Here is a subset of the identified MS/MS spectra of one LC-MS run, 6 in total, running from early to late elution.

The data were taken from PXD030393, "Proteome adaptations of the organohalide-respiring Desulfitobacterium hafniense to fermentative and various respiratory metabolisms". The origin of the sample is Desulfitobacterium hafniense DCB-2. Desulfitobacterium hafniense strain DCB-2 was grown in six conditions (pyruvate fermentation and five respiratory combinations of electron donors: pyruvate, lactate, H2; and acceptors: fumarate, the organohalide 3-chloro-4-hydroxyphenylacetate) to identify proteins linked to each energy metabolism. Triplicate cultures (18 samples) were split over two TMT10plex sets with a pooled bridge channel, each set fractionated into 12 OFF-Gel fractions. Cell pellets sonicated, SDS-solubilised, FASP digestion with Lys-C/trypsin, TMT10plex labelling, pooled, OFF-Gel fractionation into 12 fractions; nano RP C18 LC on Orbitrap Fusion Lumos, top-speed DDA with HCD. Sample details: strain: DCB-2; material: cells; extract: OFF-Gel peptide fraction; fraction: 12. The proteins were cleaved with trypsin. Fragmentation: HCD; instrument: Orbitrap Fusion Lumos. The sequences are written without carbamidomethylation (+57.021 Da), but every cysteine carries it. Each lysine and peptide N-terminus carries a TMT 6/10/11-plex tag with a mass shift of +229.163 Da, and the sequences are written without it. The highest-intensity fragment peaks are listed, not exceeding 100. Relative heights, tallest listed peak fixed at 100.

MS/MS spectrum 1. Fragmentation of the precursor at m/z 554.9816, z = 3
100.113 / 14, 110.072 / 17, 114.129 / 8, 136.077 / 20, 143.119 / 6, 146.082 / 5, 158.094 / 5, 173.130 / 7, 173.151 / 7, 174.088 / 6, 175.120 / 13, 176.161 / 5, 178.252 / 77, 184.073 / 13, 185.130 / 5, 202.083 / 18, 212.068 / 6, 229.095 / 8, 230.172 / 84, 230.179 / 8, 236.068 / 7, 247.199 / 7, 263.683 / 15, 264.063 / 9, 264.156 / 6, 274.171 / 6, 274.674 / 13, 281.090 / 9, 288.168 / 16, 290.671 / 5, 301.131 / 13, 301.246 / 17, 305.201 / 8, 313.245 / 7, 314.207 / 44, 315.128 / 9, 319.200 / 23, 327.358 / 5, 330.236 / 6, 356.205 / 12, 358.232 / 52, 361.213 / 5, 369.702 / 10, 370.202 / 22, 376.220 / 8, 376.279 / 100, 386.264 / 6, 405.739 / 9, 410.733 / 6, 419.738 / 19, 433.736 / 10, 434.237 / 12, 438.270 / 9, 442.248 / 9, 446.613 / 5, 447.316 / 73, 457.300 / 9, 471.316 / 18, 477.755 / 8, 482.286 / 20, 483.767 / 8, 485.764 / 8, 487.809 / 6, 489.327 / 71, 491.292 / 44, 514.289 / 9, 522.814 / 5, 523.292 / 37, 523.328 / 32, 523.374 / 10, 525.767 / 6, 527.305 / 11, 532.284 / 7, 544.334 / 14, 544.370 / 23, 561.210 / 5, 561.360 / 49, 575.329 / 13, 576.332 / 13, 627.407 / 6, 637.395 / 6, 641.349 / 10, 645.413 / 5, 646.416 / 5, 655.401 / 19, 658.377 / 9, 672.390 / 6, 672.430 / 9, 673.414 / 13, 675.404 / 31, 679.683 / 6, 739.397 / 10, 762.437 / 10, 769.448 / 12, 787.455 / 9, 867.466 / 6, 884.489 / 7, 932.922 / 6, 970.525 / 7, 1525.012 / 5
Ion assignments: y1+ +K = 376.279; y2+ +A = 447.316; y3+ +N = 561.360; y4+ +N = 675.404; y5+ +S = 762.437; b1+ +Q = 358.232; b2+ +L = 471.316; b4+ +TT = 673.414; b5+ +N = 787.455; y3-NH3+ = 544.334; y4-NH3+ = 658.377; b4-H2O+ = 655.401; b5-H2O+ = 769.448; b7-H2O+ = 970.525; a1+ = 330.236; a3+ = 544.370; cleaved tag = 230.172
Candidate peptides:
  QLTTNNSNNAK [99%]
Modified residues: only the fixed ones
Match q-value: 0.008
Order not shown by the fragments: none

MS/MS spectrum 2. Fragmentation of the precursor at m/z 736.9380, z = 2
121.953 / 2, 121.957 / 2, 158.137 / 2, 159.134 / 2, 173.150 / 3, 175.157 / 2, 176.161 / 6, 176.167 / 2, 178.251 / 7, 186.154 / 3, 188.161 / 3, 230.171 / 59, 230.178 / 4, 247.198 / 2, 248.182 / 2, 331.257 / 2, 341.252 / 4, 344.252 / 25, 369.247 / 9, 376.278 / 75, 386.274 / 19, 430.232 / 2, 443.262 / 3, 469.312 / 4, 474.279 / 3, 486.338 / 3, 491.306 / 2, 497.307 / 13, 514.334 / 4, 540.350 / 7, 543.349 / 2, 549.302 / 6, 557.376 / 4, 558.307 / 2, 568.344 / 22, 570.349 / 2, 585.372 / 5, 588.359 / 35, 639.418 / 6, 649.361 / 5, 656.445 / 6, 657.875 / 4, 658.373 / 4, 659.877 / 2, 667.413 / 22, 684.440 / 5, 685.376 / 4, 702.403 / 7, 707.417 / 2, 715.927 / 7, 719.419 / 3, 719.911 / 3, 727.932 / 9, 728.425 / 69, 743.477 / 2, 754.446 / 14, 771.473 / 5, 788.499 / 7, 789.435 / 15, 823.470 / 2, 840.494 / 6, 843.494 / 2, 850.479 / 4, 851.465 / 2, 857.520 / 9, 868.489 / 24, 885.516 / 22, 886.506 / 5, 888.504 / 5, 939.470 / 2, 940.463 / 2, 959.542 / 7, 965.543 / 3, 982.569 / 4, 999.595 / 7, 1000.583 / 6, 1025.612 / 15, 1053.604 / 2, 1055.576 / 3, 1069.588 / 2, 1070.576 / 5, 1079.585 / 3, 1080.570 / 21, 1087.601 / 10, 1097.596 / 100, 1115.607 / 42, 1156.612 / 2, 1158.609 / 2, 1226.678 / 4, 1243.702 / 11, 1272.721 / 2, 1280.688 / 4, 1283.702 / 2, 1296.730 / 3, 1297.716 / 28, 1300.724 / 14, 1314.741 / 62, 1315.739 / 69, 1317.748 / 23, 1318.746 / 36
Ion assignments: y1+ +K = 376.278; y2+ +D = 491.306; y3+ +P = 588.359; y4+ +N = 702.403; y5+ +S = 789.435; y6+ +V = 888.504; y7+ +A = 959.542; y8+ +Q = 1087.601; b1+ +R = 386.274; b2+ +Q = 514.334; b3+ +A = 585.372; b4+ +V = 684.440; b5+ +S = 771.473; b6+ +N = 885.516; b6++ = 443.262; b7+ +P = 982.569; b8+ +D = 1097.596; b8++ = 549.302; y2-NH3+ = 474.279; y3-H2O+ = 570.349; y4-NH3+ = 685.376; y8-H2O+ = 1069.588; y8-NH3+ = 1070.576; b2-NH3+ = 497.307; b3-NH3+ = 568.344; b4-NH3+ = 667.413; b5-NH3+ = 754.446; b6-NH3+ = 868.489; b7-NH3+ = 965.543; b8-H2O+ = 1079.585; b8-NH3+ = 1080.570; a2+ = 486.338; a3+ = 557.376; a4+ = 656.445; a5+ = 743.477; a6+ = 857.520; precursor-H2O++ = 727.932; precursor-NH3++ = 728.425; cleaved tag = 230.171
Candidate peptides:
  RQAVSNPDK [99%]
Modified residues: only the fixed ones
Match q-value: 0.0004
Order not shown by the fragments: none

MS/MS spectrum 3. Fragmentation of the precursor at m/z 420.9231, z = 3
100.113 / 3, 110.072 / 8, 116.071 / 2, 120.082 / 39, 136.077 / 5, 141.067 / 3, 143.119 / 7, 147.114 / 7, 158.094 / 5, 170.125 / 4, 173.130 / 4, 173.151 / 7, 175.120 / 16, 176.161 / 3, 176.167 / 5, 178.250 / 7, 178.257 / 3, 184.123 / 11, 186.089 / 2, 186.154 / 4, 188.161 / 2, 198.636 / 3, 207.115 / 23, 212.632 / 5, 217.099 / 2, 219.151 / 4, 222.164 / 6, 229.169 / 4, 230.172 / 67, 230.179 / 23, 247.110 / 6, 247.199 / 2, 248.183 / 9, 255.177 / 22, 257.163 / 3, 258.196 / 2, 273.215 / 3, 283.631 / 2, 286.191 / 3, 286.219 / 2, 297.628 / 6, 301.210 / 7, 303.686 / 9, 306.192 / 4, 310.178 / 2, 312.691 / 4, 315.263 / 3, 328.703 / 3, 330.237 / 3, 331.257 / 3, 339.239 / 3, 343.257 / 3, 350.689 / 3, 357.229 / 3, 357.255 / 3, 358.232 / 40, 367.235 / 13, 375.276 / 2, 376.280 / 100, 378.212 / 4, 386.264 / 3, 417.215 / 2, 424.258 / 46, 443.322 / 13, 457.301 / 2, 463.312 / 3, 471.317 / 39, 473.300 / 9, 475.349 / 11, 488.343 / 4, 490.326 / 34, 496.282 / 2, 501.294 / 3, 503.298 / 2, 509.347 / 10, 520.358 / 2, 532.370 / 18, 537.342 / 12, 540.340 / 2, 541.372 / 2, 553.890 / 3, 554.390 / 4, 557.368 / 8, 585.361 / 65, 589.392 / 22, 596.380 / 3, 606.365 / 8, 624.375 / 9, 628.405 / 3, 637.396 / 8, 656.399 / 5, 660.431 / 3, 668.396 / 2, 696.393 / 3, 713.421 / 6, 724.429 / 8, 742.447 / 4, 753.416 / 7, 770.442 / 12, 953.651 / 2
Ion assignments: y1+ +K = 376.280; y2+ +N = 490.326; y3+ +F = 637.396; y4+ +S = 724.429; b1+ +H = 367.235; b1++ = 184.123; b2+ +G = 424.258; b2++ = 212.632; b3+ +I = 537.342; b4+ +S = 624.375; b4++ = 312.691; y2-NH3+ = 473.300; b4-H2O+ = 606.365; b4-H2O++ = 303.686; a1+ = 339.239; a3+ = 509.347; a4+ = 596.380; imm. H = 110.072; imm. F = 120.082; cleaved tag = 230.172
Candidate peptides:
  HGISFNK [99%]
Modified residues: only the fixed ones
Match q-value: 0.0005
Order not shown by the fragments: none

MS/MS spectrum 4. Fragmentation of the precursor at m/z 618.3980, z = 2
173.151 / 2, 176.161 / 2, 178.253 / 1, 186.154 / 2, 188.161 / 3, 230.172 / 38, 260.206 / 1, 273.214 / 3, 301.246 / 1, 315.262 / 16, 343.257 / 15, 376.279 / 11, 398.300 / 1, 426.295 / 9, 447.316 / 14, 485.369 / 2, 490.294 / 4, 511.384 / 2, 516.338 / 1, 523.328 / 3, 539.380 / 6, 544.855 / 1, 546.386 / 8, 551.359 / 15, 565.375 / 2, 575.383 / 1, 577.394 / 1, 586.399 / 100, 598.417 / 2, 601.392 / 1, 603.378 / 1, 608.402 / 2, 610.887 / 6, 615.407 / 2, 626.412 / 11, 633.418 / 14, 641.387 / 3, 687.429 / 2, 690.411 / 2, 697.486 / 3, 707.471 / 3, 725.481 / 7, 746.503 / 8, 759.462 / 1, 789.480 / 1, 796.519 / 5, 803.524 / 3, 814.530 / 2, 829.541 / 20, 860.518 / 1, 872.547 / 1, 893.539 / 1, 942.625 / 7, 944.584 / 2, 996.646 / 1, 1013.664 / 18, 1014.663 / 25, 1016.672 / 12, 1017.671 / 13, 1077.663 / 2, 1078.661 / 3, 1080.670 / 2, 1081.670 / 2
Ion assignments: y1+ +K = 376.279; y2+ +A = 447.316; y3+ +V = 546.386; y4+ +S = 633.418; y5+ +L = 746.503; y6+ +M(ox) = 893.539; b1+ +L = 343.257; b2+ +M(ox) = 490.294; b3+ +L = 603.378; b4+ +S = 690.411; b5+ +V = 789.480; b6+ +A = 860.518; y4-H2O+ = 615.407; y6-CH4SO+ = 829.541; b2-CH4SO+ = 426.295; b3-CH4SO+ = 539.380; b4-CH4SO+ = 626.412; b5-CH4SO+ = 725.481; b6-CH4SO+ = 796.519; a1+ = 315.262; a3+ = 575.383; precursor-CH4SO++ = 586.399; cleaved tag = 230.172
Candidate peptides:
  LM(ox)LSVAK [99%]
Modified residues: oxidation on M2
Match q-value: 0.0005
Order not shown by the fragments: none

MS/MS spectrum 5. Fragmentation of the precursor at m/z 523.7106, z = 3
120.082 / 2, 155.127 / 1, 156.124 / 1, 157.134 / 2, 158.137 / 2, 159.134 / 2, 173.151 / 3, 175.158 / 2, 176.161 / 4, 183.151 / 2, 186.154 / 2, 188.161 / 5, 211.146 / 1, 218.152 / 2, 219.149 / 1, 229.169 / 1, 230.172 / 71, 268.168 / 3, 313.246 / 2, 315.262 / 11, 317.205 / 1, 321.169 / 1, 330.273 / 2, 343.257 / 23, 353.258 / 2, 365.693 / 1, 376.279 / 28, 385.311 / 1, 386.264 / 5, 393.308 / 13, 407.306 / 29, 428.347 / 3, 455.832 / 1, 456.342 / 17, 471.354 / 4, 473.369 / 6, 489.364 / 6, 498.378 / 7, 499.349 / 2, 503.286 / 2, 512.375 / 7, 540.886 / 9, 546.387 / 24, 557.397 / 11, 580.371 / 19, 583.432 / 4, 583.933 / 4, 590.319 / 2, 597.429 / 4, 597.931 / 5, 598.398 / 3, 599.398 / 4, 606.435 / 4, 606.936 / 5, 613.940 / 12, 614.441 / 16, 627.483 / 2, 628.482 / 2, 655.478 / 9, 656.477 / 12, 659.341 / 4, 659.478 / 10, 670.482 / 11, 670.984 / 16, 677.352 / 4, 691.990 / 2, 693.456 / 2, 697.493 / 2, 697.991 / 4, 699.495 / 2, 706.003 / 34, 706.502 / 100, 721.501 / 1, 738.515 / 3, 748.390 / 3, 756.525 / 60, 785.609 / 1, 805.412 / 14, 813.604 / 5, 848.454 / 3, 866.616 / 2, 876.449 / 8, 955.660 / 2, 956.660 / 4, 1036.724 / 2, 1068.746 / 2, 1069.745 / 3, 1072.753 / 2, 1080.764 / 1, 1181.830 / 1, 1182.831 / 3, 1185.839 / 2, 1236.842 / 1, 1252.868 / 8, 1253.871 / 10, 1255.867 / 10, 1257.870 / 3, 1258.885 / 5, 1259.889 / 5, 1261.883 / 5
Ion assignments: y1+ +K = 376.279; y2+ +I = 489.364; y3+ +G = 546.387; y4+ +L = 659.478; y5+ +P = 756.525; y6++ +K = 557.397; y7++ +L = 613.940; b1+ +L = 343.257; b2+ +L = 456.342; b3+ +K = 813.604; b3++ = 407.306; b4++ +P = 455.832; b5++ +L = 512.375; b6+ +G = 1080.764; b6++ = 540.886; b7++ +I = 597.429; y2-H2O+ = 471.354; a1+ = 315.262; a2+ = 428.347; a3+ = 785.609; int. PLG = 268.168; cleaved tag = 230.172; b7++ M+1 = 597.931; y7++ M+1 = 614.441
Candidate peptides:
  LLKPLGIK [99%]
Modified residues: only the fixed ones
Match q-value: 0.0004
Order not shown by the fragments: none

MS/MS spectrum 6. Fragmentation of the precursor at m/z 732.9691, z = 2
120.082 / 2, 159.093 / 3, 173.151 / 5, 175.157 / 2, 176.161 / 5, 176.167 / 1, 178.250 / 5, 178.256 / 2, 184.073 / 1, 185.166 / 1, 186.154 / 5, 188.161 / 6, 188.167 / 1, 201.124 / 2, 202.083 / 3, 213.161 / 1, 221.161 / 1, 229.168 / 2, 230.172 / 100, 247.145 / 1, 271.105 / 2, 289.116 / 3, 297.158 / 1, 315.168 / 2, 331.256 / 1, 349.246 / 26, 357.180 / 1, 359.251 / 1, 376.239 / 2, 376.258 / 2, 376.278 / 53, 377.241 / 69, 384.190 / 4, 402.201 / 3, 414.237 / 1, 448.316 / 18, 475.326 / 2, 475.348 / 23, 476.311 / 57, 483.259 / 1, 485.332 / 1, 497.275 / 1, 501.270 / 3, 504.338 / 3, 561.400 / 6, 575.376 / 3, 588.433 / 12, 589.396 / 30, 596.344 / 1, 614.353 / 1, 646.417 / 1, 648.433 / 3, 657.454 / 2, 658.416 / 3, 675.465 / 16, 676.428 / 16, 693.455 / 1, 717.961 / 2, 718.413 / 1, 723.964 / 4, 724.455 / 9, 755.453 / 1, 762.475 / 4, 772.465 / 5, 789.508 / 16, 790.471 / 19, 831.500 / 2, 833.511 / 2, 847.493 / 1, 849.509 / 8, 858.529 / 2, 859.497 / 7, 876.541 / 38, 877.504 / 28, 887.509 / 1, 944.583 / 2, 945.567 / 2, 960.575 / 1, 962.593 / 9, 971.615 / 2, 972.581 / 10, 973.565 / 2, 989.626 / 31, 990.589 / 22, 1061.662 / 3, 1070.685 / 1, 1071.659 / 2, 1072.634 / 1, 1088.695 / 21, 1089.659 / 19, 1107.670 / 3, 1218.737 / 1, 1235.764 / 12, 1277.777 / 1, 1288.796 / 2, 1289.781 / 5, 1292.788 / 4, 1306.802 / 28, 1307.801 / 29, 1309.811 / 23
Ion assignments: y1+ +K = 376.278; y2+ +V = 475.348; y3+ +L = 588.433; y4+ +S = 675.465; y5+ +N = 789.508; y6+ +S = 876.541; y7+ +L = 989.626; y8+ +V = 1088.695; b1+ +F = 377.241; b2+ +V = 476.311; b3+ +L = 589.396; b4+ +S = 676.428; b5+ +N = 790.471; b6+ +S = 877.504; b7+ +L = 990.589; b8+ +V = 1089.659; y1-NH3+ = 359.251; y4-H2O+ = 657.454; y6-H2O+ = 858.529; y7-H2O+ = 971.615; y8-H2O+ = 1070.685; b4-H2O+ = 658.416; b5-H2O+ = 772.465; b6-H2O+ = 859.497; b7-H2O+ = 972.581; b7-NH3+ = 973.565; b8-NH3+ = 1072.634; a1+ = 349.246; a2+ = 448.316; a3+ = 561.400; a4+ = 648.433; a5+ = 762.475; a6+ = 849.509; a7+ = 962.593; a8+ = 1061.662; precursor-H2O++ = 723.964; precursor-NH3++ = 724.455; int. SN-H2O = 184.073; int. VL-CO = 185.166; int. LS = 201.124; int. SN = 202.083; int. VL = 213.161; int. SNS-H2O = 271.105; int. SNS = 289.116; int. LSN-H2O = 297.158; int. LSN = 315.168; int. LSNS = 402.201; int. VLSN = 414.237; imm. F = 120.082; cleaved tag = 230.172
Candidate peptides:
  FVLSNSLVK [99%]
Modified residues: only the fixed ones
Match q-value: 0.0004
Order not shown by the fragments: none